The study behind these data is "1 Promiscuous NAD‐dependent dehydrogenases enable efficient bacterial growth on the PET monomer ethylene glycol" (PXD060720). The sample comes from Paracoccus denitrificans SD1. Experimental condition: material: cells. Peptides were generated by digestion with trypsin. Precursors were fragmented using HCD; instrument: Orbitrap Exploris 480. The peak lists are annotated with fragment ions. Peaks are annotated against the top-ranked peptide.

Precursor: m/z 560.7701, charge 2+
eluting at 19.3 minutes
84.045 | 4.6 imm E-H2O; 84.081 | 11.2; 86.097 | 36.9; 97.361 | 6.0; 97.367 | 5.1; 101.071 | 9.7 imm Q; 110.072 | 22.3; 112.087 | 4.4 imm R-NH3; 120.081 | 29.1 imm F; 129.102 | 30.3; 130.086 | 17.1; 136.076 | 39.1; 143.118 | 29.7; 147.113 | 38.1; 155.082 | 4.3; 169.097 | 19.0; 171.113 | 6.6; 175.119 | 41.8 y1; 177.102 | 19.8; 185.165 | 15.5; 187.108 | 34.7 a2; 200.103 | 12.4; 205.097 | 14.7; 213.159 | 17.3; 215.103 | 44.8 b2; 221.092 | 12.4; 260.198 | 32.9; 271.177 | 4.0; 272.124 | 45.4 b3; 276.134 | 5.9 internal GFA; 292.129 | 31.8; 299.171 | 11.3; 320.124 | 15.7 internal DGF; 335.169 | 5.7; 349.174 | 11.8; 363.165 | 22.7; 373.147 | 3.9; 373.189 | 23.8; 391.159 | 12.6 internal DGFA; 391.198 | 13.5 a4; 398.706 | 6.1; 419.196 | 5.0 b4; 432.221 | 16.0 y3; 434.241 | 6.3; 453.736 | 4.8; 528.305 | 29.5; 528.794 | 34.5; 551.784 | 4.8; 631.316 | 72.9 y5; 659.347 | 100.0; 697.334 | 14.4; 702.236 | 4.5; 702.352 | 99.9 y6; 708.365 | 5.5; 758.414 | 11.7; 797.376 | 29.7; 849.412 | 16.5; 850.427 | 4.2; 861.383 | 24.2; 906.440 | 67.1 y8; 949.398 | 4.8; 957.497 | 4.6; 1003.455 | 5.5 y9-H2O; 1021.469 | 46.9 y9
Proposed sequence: VDGFAAQQER, firm
Modified residues: none
Elemental formula: C47H73N15O17
Calculated monoisotopic mass: 1119.5309 Da
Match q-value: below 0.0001
Source protein: Transcriptional regulator, RpiR family (Pden_3797, A1B8L9)
Protein positions: 97-106
Protein's organism: Paracoccus denitrificans
Measured neutral mass: 1119.526 Da
Another precursor seems to contribute: YGAAVPASASAR (2+), giving b2 221.09, b3 292.13, b4 363.17, y7 659.35, y8 758.41